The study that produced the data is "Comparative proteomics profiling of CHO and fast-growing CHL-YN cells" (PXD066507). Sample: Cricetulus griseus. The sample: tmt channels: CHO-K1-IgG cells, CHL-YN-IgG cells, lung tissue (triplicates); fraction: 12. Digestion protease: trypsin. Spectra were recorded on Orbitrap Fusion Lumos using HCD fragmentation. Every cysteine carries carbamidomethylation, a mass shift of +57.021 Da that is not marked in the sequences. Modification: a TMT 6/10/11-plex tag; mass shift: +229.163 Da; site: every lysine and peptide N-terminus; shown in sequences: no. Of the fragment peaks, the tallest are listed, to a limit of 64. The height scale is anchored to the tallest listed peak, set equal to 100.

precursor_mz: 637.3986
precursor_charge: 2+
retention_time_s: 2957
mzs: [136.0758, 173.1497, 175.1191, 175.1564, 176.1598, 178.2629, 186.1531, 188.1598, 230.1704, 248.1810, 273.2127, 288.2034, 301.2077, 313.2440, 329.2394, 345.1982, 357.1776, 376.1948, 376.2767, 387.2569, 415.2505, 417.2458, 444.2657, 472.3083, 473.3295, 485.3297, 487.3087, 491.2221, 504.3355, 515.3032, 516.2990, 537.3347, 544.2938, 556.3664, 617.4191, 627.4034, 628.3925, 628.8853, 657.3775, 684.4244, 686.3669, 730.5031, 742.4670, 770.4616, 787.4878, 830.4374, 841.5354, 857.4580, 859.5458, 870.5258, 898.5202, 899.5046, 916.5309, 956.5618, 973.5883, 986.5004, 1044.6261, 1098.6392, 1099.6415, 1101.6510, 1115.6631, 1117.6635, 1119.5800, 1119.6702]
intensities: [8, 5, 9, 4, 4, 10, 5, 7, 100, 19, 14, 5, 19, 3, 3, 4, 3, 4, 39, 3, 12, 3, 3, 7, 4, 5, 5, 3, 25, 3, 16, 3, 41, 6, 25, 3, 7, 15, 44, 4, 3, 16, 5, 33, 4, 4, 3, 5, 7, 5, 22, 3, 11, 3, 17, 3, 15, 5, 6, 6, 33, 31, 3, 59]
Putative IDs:
1. ANELLQK (prob. 99%)
Elemental formula: C51[13C]8H102N12[15N]2O16
Calculated mass: 1272.7807 Da
Mass error: +1.5 ppm
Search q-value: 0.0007
Neutral mass: 1272.783 Da
Order taken from the database: none
Peak assignments: cleaved tag (230.1704) | a1 (273.2127) | b1 (301.2077) | internal NEL (357.1776) | y1 (376.2767) | a2 (387.2569) | b2 (415.2505) | y2-17 (487.3087) | y2 (504.3355) | a3 (516.2990) | b3 (544.2938) | y3 (617.4191) | parent-18^2 (628.3925) | parent-17^2 (628.8853) | b4 (657.3775) | y4 (730.5031) | a5 (742.4670) | b5 (770.4616) | y5-18 (841.5354) | y5 (859.5458) | a6 (870.5258) | b6 (898.5202) | y6-17 (956.5618) | y6 (973.5883)